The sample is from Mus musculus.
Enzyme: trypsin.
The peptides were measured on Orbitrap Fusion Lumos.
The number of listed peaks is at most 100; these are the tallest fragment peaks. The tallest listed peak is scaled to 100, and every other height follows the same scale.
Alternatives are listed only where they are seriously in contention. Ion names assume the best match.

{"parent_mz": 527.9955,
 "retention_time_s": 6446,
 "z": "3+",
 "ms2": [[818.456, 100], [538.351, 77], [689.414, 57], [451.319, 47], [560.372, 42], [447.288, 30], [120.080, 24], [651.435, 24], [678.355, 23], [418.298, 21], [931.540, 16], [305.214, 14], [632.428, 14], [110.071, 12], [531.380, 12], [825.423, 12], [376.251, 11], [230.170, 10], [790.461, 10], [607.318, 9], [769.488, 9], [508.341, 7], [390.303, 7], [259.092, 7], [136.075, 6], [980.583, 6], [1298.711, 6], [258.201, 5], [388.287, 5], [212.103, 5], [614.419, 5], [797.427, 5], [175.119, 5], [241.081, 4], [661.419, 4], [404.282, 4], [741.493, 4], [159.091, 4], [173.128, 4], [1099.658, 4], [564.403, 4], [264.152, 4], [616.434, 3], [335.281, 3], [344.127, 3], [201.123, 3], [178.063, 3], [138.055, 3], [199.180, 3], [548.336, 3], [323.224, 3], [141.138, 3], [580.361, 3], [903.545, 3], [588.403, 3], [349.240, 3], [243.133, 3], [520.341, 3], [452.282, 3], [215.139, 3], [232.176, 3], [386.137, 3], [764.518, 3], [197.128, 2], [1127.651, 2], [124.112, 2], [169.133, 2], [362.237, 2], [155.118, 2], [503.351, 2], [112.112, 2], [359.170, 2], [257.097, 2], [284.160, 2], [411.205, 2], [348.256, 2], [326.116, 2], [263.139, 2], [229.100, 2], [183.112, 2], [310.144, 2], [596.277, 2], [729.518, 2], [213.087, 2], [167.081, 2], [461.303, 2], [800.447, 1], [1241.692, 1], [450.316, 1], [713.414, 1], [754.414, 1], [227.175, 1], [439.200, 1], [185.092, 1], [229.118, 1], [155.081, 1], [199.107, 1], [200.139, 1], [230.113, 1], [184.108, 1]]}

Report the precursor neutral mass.
Neutral mass: 1580.965 Da; formula: (m/z − 1.00728) × 3.

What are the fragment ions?
451.32 is y1 +K(+304.21), 538.35 is y2 +S, 651.44 is y3 +L, 764.52 is y4 +L, 376.25 is b1 +(+304.21)-A, 447.29 is b2 +A, 560.37 is b3 +L, 689.41 is b4 +Q(+0.98), 818.46 is b5 +E, 931.54 is b6 +L, 520.34 is y2-18, 800.45 is b5-18, 348.26 is a1, 661.42 is a4, 790.46 is a5, 903.55 is a6, 173.13 is int LS-28, 183.11 is int LS-18, 199.18 is int LL-28, 201.12 is int LS, 215.14 is int LQ(+0.98)-28, 227.18 is int LL, 241.08 is int Q(+0.98)E-18, 243.13 is int LQ(+0.98), 259.09 is int Q(+0.98)E, 305.21 is intact tag

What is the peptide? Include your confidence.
{"(+304.21)-AALQ(+0.98)ELLSK(+304.21)": "secure"}